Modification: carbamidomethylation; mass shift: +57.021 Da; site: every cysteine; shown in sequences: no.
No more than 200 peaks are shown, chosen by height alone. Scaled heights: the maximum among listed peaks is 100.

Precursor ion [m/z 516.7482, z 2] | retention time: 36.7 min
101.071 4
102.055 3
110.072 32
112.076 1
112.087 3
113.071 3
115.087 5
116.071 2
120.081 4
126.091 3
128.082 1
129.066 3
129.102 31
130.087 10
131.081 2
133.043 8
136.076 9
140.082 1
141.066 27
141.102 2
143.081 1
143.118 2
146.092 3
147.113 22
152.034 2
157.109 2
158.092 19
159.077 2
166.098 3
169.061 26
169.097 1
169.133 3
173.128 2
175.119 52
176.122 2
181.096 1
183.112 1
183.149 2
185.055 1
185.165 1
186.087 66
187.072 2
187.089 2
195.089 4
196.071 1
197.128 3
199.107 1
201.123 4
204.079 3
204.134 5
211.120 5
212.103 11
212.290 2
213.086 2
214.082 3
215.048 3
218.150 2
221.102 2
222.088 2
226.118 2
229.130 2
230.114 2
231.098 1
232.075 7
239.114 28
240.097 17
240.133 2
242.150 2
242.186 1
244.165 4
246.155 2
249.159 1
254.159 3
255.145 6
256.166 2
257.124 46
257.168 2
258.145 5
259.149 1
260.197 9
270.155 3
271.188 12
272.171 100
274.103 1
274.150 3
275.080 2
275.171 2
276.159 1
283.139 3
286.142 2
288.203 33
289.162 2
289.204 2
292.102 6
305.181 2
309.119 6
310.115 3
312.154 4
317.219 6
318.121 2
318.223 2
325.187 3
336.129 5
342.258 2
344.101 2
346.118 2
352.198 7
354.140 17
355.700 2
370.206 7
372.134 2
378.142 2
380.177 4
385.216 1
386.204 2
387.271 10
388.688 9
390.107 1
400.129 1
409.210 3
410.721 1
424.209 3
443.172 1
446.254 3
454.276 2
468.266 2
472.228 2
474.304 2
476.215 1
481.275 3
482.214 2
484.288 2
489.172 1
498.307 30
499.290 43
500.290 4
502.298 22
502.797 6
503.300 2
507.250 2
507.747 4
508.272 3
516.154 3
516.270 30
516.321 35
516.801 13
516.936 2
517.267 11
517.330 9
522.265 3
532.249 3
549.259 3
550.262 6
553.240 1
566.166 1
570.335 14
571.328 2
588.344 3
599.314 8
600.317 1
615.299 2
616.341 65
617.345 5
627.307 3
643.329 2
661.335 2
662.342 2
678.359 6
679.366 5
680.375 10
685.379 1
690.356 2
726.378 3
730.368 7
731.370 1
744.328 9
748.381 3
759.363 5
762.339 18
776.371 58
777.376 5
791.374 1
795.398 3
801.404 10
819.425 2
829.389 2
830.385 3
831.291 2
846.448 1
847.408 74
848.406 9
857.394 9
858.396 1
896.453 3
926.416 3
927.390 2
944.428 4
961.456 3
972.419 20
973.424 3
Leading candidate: ANACNS[Formyl]VIR [90%]
Modified residues: formylation on S6
Monoisotopic mass: 1031.4818 Da
Precursor error: +0.0 ppm
Share of listed intensity explained: 41%
Backbone bonds with an ion: 8 of 8
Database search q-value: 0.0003
Source protein: Sarcoplasmic/endoplasmic reticulum calcium ATPase 1 (Atp2a1, Q8R429)
Position in protein: 468-476
Organism: Mus musculus
Measured neutral mass: 1031.482 Da
Residues whose order the peaks leave open: none
Fragment matches: R-17 immonium = 112.087, C(cam) immonium = 133.043, y(1)-18 = 157.109, a(2) = 158.092, b(2)-17 = 169.061, y(1) = 175.119, y(1) 13C = 176.122, b(2) = 186.087, b(2) 13C = 187.089, internal AC-28 = 204.079, a(3) = 229.130, internal AC = 232.075, b(3)-18 = 239.114, b(3)-17 = 240.097, b(3) = 257.124, internal CN = 275.080, y(2) = 288.203, y(2) 13C = 289.204, internal NAC = 346.118, y(6)-17^2 = 380.177, y(3) = 387.271, y(6)^2 = 388.688, internal CNS[Formyl] = 390.107, b(4)-17 = 400.129, y(7)^2 = 424.209, y(8)-18^2 = 472.228, y(4)-18 = 484.288, y(4) = 502.298, y(4) 13C = 503.300, p-18^2 = 507.747, y(5)-17 = 599.314, y(5)-17 13C = 600.317, y(5) = 616.341, y(5) 13C = 617.345, y(6) = 776.371, y(6) 13C = 777.376, y(7)-17 = 830.385, y(7) = 847.408, y(7) 13C = 848.406, y(8)-17 = 944.428, y(8) = 961.456

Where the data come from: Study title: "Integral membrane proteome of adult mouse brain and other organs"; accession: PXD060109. Organism(s): Mus musculus. The sample: genotype: wild type; material: skeletal muscle; extract: integral membrane fraction (carbonate-extracted); time: adult. Proteolytic enzyme: trypsin.